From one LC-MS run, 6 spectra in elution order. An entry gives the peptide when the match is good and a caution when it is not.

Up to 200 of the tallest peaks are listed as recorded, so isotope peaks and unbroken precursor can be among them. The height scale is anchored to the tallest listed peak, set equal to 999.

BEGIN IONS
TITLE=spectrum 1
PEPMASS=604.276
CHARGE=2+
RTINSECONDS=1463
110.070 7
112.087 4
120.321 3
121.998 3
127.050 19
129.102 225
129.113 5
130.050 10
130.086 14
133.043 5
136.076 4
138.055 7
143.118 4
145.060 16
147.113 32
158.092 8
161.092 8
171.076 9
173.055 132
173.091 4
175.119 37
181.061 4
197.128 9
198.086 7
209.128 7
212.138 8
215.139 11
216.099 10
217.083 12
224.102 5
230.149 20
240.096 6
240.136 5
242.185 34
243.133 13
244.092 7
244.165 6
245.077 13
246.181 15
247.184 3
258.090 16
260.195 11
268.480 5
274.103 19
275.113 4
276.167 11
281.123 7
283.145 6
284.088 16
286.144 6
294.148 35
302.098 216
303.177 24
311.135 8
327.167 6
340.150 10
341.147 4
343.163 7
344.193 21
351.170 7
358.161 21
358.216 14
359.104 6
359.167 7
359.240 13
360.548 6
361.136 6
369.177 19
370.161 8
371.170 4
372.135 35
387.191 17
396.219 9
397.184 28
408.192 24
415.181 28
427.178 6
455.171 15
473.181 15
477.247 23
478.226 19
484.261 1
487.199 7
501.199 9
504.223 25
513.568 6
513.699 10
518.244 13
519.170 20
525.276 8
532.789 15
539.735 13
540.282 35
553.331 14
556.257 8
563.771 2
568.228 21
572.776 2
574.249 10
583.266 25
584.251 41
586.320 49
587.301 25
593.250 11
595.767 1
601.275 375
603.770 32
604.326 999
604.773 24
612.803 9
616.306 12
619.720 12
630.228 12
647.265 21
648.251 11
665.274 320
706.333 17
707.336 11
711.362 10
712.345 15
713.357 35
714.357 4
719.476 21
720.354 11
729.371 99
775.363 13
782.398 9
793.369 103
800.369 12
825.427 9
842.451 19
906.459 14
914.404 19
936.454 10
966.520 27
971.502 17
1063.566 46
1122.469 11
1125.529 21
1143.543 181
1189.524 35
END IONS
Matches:
* GDELKPC[Carbamidomethyl]NM[Oxidation]K [secure]
Molecular formula: C48H82N14O18S2
Source protein: Uncharacterized protein (g.14322, A0A1B6EY59)
Assigned peaks: 129.102 y1-H2O | 130.086 y1-NH3 | 133.043 immonium C(cam) | 145.060 a2 | 147.113 y1 | 173.055 b2 | 230.149 y2-CH4SO | 274.103 a3 | 284.088 b3-H2O | 294.148 y2 | 302.098 b3 | 340.150 internal-DEL-H2O | 344.193 y3-CH4SO | 358.161 internal-DEL | 359.167 internal-DEL isotope | 372.135 internal-PC[Carbamidomethyl]N | 397.184 y6(2+) | 408.192 y3 | 415.181 b4 | 504.223 y4-CH4SO | 519.170 internal-PC[Carbamidomethyl]NM[Oxidation] | 568.228 y4 | 595.767 precursor-NH3(2+) | 601.275 y5-CH4SO | 648.251 y5-NH3 | 665.274 y5 | 729.371 y6-CH4SO | 793.369 y6 | 800.369 b7 | 842.451 y7-CH4SO | 906.459 y7 | 914.404 b8 | 971.502 y8-CH4SO

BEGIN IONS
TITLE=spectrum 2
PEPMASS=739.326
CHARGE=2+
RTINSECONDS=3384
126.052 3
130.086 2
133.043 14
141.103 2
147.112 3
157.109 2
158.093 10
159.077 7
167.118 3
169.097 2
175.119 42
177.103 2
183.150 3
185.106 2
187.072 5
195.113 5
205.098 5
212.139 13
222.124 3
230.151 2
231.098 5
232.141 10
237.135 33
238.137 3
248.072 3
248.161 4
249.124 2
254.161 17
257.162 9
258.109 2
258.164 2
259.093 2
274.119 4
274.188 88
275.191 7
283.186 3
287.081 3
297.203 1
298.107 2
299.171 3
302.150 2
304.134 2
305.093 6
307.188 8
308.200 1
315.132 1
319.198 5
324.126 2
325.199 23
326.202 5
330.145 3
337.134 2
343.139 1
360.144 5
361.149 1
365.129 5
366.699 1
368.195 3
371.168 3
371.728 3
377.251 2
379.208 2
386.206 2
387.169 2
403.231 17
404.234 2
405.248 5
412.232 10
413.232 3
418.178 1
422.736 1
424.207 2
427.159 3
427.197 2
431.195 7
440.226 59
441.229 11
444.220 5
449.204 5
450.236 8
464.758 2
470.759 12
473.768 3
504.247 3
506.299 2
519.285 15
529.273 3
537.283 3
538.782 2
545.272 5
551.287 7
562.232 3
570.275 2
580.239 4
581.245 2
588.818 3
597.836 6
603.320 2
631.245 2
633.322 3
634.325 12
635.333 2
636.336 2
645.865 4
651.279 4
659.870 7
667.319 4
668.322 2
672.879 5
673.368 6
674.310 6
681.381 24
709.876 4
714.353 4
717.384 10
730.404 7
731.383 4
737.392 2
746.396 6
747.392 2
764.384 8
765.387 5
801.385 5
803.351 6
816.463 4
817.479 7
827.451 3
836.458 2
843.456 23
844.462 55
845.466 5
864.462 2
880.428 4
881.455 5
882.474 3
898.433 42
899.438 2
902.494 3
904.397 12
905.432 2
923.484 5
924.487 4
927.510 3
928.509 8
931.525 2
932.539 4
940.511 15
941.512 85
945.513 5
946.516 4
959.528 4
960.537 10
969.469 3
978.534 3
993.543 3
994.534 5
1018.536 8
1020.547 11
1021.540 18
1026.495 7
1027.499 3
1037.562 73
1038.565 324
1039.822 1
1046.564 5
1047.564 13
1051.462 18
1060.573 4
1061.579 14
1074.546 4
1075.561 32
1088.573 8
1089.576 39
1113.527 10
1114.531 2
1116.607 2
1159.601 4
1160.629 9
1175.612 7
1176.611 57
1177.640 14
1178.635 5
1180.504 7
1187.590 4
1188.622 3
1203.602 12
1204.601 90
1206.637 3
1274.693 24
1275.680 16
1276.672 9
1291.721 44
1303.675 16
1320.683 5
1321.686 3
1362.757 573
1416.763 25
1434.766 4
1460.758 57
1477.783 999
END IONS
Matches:
* FGC[Carbamidomethyl]SGAPSYTMATK [uncertain]
Assigned peaks: 130.086 y1-NH3 | 133.043 immonium C(cam) | 147.112 y1 | 177.103 a2 | 205.098 b2 | 230.151 y2-H2O | 248.161 y2 | 319.198 y3 | 337.134 a3 | 365.129 b3 | 450.236 y4 | 551.287 y5 | 714.353 y6 | 801.385 y7 | 880.428 y8-H2O | 898.433 y8 | 899.438 y8 isotope | 969.469 y9 | 1026.495 y10 | 1027.499 y10 isotope | 1113.527 y11 | 1114.531 y11 isotope
Looks chimeric with: DAPRPPPITEEVR/2 at m/z 738.89, with 175.119 y1 | 187.072 b2 | 274.188 y2 | 403.231 y3 | 440.226 b4 | 633.322 y5 | 731.383 b7 | 843.456 y7 | 844.462 b8 | 940.511 y8 | 945.513 b9 | 1037.562 y9 | 1203.602 b11

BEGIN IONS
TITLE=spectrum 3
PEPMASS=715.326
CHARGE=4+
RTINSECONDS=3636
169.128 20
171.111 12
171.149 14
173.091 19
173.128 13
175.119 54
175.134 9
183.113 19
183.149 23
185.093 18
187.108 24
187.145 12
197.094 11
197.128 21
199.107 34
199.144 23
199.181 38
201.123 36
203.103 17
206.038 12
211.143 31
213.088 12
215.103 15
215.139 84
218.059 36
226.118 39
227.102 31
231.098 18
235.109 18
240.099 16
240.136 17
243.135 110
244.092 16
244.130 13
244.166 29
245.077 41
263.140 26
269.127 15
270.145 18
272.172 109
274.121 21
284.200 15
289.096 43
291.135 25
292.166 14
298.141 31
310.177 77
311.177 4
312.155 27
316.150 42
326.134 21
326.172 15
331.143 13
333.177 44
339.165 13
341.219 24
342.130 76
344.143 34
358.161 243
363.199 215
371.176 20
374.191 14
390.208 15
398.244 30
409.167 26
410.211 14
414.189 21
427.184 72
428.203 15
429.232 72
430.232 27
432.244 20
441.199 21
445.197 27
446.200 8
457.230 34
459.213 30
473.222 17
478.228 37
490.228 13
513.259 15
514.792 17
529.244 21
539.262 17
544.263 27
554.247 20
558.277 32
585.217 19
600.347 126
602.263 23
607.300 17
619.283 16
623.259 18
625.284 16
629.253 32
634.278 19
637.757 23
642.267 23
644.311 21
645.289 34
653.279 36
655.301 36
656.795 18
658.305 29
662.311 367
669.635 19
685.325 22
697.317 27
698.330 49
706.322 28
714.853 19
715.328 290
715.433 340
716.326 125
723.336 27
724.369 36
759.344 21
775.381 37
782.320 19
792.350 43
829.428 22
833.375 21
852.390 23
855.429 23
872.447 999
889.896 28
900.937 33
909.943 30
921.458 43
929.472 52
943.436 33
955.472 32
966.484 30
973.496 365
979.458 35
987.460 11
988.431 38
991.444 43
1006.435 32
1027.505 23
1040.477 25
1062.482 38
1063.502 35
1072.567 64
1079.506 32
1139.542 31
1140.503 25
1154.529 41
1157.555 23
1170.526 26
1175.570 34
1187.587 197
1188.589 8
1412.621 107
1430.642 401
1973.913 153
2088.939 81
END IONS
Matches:
* AALC[Carbamidomethyl]GAPEDPVDEDDKIAAQHTEDYK [probable]
Molecular formula: C120H184N32O47S
Assigned peaks: 292.166 y2-H2O | 310.177 y2 | 311.177 y2 isotope | 473.222 b5 | 544.263 b6 | 554.247 y4 | 655.301 y5 | 715.328 precursor(4+) | 792.350 y6 | 889.896 b17-H2O(2+) | 987.460 y17(2+) | 991.444 y8 | 1062.482 y9 | 1063.502 b11-H2O | 1157.555 y10-H2O | 1175.570 y10 | 1973.913 y17 | 2088.939 y18
Looks chimeric with: IEDVTPIPSDSTR/2 at m/z 715.36, with 175.119 y1 | 243.135 b2 | 358.161 b3 | 363.199 y3 | 457.230 b4 | 478.228 y4 | 558.277 b5 | 662.311 y6 | 872.447 y8 | 973.496 y9 | 1072.567 y10 | 1187.587 y11

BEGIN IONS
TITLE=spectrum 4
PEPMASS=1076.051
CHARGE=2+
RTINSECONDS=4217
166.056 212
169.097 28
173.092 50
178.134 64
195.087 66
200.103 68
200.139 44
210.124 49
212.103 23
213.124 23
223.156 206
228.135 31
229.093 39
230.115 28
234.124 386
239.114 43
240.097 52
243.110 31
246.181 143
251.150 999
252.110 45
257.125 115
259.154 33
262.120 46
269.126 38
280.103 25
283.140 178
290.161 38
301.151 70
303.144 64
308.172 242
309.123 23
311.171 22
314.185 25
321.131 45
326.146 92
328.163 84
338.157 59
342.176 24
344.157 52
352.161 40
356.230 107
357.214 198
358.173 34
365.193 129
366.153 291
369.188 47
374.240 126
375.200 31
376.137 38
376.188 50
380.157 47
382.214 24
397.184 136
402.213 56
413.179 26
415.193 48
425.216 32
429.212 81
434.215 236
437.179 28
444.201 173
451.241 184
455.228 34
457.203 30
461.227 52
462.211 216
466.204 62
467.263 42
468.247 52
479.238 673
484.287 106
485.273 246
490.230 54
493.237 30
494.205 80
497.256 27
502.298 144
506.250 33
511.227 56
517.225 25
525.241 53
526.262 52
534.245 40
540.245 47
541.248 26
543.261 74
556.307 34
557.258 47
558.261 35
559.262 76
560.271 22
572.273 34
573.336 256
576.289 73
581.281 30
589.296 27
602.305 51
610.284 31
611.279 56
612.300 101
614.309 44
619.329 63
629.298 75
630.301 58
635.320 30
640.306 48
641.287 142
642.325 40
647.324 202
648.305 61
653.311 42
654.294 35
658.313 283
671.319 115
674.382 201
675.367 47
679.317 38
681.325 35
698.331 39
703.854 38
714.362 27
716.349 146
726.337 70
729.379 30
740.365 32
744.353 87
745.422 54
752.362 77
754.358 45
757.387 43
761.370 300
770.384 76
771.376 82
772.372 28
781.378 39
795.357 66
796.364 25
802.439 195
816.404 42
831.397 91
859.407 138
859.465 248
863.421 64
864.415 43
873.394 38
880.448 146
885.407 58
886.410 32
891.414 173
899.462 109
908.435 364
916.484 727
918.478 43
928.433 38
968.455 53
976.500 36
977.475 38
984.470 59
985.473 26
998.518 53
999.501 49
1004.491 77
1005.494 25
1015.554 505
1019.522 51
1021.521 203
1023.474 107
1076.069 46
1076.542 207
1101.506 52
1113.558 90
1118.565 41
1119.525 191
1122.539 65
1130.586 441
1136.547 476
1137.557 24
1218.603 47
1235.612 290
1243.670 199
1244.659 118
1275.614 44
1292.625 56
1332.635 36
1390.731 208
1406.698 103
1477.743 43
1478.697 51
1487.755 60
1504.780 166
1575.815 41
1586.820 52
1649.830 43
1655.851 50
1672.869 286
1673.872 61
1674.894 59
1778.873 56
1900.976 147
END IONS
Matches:
* LHGGNPANFLDVGGGATAQQVK [secure]
Molecular formula: C93H147N29O30
Source protein: Succinate--CoA ligase [ADP-forming] subunit beta, mitochondrial (g.31321, A0A1B6FWG5)
Assigned peaks: 169.097 internal-PA | 173.092 internal-AT | 195.087 internal-HG | 200.103 internal-AQ | 200.139 internal-QV-CO | 212.103 internal-NP | 223.156 a2 | 228.135 internal-QV | 229.093 internal-GGN | 230.115 internal-GAT | 234.124 internal-NF-CO | 243.110 internal-GGGA | 246.181 y2 | 251.150 b2 | 252.110 internal-HGG | 257.125 internal-QQ | 262.120 internal-NF | 269.126 internal-GNP | 283.140 internal-NPA | 290.161 b3-H2O | 301.151 internal-TAQ | 308.172 b3 | 326.146 internal-GGNP | 328.163 internal-AQQ | 356.230 y3-H2O | 357.214 y3-NH3 | 365.193 b4 | 366.153 internal-HGGN | 374.240 y3 | 375.200 internal-NFL | 376.188 internal-FLD | 397.184 internal-NPAN | 429.212 internal-TAQQ | 451.241 a5 | 461.227 b5-H2O | 462.211 b5-NH3 | 479.238 b5 | 484.287 y4-H2O | 485.273 y4-NH3 | 490.230 internal-NFLD | 502.298 y4 | 556.307 y5-NH3 | 559.262 b6-NH3 | 573.336 y5 | 576.289 b6 | 619.329 a7 | 647.324 b7 | 674.382 y6 | 745.422 y7 | 761.370 b8 | 781.378 b17-NH3(2+) | 802.439 y8 | 816.404 b18-H2O(2+) | 859.465 y9 | 880.448 a9 | 891.414 b9-NH3 | 899.462 y10-NH3 | 908.435 b9 | 916.484 y10 | 998.518 y11-NH3 | 1004.491 b10-NH3 | 1005.494 b10-NH3 isotope | 1015.554 y11 | 1021.521 b10 | 1113.558 y12-NH3 | 1119.525 b11-NH3 | 1130.586 y12 | 1136.547 b11 | 1137.557 b11 isotope | 1218.603 b12-NH3 | 1235.612 b12 | 1243.670 y13 | 1275.614 b13-NH3 | 1292.625 b13 | 1332.635 b14-NH3 | 1390.731 y14 | 1487.755 y15-NH3 | 1504.780 y15 | 1575.815 y16 | 1655.851 y17-NH3 | 1672.869 y17 | 1673.872 y17 isotope

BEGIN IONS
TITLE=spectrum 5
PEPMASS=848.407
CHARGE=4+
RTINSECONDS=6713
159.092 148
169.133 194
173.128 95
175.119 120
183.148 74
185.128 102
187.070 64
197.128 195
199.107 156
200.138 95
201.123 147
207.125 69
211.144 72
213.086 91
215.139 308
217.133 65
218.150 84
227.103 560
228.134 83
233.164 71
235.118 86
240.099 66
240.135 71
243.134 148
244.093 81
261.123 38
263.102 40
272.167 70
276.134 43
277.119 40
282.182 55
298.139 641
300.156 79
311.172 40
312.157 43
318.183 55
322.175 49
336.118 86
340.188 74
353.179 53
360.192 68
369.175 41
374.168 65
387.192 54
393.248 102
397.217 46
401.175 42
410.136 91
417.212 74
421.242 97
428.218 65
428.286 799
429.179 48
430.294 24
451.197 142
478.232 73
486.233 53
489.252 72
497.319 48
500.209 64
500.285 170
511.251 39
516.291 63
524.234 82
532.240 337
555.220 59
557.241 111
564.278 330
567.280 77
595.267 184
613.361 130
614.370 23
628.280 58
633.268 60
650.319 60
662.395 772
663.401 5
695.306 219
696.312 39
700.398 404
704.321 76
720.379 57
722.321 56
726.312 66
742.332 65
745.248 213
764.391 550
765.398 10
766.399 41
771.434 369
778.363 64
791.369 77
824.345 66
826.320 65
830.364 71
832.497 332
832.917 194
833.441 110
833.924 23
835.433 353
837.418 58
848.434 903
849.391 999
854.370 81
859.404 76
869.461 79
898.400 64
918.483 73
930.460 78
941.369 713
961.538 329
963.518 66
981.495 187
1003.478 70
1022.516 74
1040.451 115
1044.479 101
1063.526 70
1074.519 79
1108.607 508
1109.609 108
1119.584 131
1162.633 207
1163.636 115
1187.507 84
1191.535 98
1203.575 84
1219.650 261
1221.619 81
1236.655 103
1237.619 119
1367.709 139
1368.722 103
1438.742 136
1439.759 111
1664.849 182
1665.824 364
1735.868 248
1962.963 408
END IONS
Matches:
* ELPVYGDYMDVFPEAPEAMQFEGLPHPLAK [probable]
Molecular formula: C157H228N34O46S2
Source protein: Uncharacterized protein (g.14810, A0A1B6EMM2)
Assigned peaks: 200.138 y2-H2O | 201.123 y2-NH3 | 215.139 a2 | 218.150 y2 | 243.134 b2 | 282.182 internal-PLA | 298.139 internal-PEA | 300.156 internal-EGL | 322.175 b3-H2O | 336.118 internal-YGD | 340.188 b3 | 360.192 internal-PVY | 369.175 internal-APEA | 374.168 internal-FPE | 410.136 internal-DYM | 417.212 internal-PVYG | 421.242 b4-H2O | 428.286 y4 | 429.179 internal-PEAM | 516.291 internal-PHPLA | 524.234 internal-PEAPE | 532.240 internal-PVYGD | 595.267 internal-PEAPEA | 662.395 y6 | 663.401 y6 isotope | 832.497 y8 | 832.917 y15(2+) | 961.538 y9 | 981.495 y18(2+) | 1108.607 y10 | 1109.609 y10 isotope | 1219.650 y11-NH3 | 1236.655 y11 | 1367.709 y12 | 1368.722 y12 isotope | 1438.742 y13 | 1664.849 y15 | 1735.868 y16

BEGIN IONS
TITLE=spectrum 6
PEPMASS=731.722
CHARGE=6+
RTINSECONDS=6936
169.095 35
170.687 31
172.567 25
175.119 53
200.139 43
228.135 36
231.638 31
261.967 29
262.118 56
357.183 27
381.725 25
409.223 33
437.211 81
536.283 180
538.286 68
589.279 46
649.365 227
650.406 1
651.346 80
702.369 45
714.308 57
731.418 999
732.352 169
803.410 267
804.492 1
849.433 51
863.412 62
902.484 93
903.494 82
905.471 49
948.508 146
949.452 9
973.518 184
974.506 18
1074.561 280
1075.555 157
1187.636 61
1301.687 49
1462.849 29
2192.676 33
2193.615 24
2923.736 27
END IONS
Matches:
* HEGIVILADVPGHEDLIKPAELFNLDTFNITAVTLNHYR [probable]
Molecular formula: C200H310N52O59
Source protein: Enoyl reductase (ER) domain-containing protein (g.21253, A0A1B6H1I6)
Assigned peaks: 169.095 internal-PA | 175.119 y1 | 262.118 internal-FN | 381.725 b7(2+) | 437.211 b4 | 536.283 b5 | 589.279 y4 | 649.365 b6 | 651.346 y11(2+) | 702.369 y5 | 803.410 y6 | 902.484 y7 | 903.494 y7 isotope | 948.508 b9 | 973.518 y8 | 1074.561 y9 | 1075.555 y9 isotope | 1187.636 y10 | 1301.687 y11

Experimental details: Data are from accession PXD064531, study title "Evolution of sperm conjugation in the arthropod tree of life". The proteins underwent trypsin digestion. Which instrument? Orbitrap Fusion Lumos.